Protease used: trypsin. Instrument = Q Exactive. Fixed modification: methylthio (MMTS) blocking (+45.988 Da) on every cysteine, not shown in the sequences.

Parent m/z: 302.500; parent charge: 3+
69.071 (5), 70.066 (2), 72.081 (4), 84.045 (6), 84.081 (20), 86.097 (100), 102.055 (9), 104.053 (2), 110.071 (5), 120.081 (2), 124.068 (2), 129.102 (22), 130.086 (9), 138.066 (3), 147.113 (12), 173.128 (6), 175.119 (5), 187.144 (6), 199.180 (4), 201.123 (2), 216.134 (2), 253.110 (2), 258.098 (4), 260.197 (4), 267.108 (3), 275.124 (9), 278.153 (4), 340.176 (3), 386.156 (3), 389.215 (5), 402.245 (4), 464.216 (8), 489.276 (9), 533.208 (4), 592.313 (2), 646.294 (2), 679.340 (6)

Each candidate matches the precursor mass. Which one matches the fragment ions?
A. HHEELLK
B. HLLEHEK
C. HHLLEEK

Option: A; peptide: HHEELLK. Matching the b and y ions to the spectrum gives 8 for A, 1 for B and 3 for C.

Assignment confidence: 99%
Ions assigned:
86.097,imm. L/I
129.102,y1-18
84.081,imm. K-17
147.113,y1
102.055,imm. E
275.124,b2
130.086,y1-17
187.144,y3(2+)
84.045,imm. E-18
110.071,imm. H
533.208,b4
260.197,y2
386.156,b3-18
138.066,b2(2+)
267.108,b4(2+)
646.294,b5